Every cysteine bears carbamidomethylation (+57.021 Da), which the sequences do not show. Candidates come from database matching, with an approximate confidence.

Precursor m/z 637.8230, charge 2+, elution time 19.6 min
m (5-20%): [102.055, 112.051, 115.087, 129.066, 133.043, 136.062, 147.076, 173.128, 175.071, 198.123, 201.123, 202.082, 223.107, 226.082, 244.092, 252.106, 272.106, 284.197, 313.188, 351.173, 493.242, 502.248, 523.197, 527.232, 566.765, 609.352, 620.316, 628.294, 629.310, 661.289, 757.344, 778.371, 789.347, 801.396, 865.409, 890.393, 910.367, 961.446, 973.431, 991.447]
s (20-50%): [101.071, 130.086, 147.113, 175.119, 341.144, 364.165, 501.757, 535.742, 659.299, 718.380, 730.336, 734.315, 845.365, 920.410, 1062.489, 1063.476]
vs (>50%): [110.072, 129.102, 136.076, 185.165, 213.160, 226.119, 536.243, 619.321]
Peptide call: IVAAYEEHTNK
Certainty: near certain
Modified residues: none
Formula: C56H87N15O19
Monoisotopic mass: 1273.6303 Da
Precursor mass error: +0.9 ppm
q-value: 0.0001
Observed mass: 1273.631 Da
Residues whose order the peaks leave open: I1-V2, E6-N10
What each peak is: y1+ 147.11; y6+ 757.34; y7+ 920.41; y8+ 991.45; y9+ 1062.49; b2+ 213.16; b3+ 284.20; y1-H2O+ 129.10; y1-NH3+ 130.09; y8-H2O+ 973.43; a2+ 185.17; prec-NH3++ 629.31; E immonium 102.06; H immonium 110.07; Y immonium 136.08

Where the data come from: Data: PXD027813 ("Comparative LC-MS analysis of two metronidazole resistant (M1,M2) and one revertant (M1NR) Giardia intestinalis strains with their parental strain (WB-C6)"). Species sampled: Giardia lamblia ATCC 50803. Experimental condition: material: trophozoite cells; medium: TYI-S-33; strain: WB-C6; genotype: parental, metronidazole sensitive. Proteolytic enzyme: trypsin. Mass spectrometer Q Exactive Plus, fragmentation HCD.